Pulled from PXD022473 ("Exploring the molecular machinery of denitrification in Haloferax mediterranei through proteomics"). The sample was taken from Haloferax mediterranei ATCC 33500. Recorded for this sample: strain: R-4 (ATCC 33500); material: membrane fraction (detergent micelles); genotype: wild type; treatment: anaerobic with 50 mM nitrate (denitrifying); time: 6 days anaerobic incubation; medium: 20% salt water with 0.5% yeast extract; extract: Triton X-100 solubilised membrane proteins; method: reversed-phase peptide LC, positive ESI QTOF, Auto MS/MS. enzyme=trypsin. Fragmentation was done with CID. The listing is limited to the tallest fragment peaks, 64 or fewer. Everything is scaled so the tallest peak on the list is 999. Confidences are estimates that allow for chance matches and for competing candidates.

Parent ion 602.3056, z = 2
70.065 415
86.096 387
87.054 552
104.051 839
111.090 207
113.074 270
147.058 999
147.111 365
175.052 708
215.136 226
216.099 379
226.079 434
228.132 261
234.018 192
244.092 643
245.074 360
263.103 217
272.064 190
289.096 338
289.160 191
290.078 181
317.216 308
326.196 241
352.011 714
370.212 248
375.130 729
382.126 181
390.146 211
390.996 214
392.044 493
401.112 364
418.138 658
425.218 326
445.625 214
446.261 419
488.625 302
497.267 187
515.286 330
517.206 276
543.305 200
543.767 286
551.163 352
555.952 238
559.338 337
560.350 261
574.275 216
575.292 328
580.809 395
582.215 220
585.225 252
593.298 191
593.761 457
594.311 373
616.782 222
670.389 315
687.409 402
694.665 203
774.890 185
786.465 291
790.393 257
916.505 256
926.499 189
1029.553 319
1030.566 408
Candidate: [+43.0058]-MNEVQLEVAK [90%]
Modified residues: carbamylation on the N-terminus
Molecular formula: C50H86N14O18S
Intensity explained: 41%
Bond coverage: 8 of 9
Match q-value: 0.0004
Protein: AAA family ATPase (aaa, I3R764)
Location: 1-10
Order not shown by the fragments: V8-A9
Matched peaks:
imm. L/I: 86.096
imm. N: 87.054
imm. M: 104.051
a1: 147.058
y1: 147.111
b1: 175.052
b2: 289.096
y3: 317.216
a3: 390.146
b3-NH3: 401.112
b3: 418.138
y4: 446.261
y9^2+: 515.286
b4: 517.206
y5: 559.338
p-H2O^2+: 593.298
y6-NH3: 670.389
y6: 687.409
y7: 786.465
y9: 1029.553
y9 isotope: 1030.566